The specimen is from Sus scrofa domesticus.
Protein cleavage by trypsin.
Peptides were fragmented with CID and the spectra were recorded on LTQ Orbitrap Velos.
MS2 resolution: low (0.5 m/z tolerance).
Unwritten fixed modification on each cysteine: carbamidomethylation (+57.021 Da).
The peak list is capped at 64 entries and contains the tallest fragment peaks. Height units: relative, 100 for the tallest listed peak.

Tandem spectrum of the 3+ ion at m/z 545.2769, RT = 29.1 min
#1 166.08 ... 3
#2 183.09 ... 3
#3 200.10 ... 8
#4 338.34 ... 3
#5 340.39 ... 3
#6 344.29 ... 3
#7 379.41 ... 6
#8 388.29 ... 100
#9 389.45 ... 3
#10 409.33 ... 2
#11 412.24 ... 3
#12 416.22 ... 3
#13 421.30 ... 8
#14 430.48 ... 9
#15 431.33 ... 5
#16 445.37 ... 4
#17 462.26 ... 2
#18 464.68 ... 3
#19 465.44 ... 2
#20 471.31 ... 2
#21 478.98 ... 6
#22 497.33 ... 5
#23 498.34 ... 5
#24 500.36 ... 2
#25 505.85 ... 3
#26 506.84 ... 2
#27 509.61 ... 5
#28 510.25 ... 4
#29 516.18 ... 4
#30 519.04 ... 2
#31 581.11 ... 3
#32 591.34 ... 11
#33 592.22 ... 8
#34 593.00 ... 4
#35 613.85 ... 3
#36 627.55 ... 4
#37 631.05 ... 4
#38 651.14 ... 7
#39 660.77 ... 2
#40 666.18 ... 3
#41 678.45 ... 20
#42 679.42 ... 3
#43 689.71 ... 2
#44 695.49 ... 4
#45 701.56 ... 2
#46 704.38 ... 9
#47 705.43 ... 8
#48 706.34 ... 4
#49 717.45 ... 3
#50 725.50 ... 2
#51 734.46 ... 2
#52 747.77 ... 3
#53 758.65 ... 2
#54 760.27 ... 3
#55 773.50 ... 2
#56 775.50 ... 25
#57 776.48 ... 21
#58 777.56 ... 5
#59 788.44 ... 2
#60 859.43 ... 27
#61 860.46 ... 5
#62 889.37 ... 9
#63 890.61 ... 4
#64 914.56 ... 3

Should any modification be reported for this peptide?
No, none to report.

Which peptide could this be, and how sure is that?
GKGDTLESAPPATAYR
How sure: very high
Other possibilities: none in contention

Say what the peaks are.
y2: 338.34
y7^2: 388.29
y3: 409.33
b9-H2O^2: 421.30
b9^2: 430.48
y4: 510.25
y6: 678.45
y6 isotope: 679.42
b7: 701.56
y7: 775.50
b8: 788.44
b9: 859.43
b9 isotope: 860.46

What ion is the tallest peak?
Ion: y7^2. m/z: 388.29. Corresponds to the last 7 residues (PPATAYR), charge 2+.

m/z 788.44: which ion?
m/z 788.44: b8, the first 8 residues (GKGDTLES), charge 1+.

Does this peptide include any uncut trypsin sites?
1 skipped, after K2.

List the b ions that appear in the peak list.
b7, b8 and b9.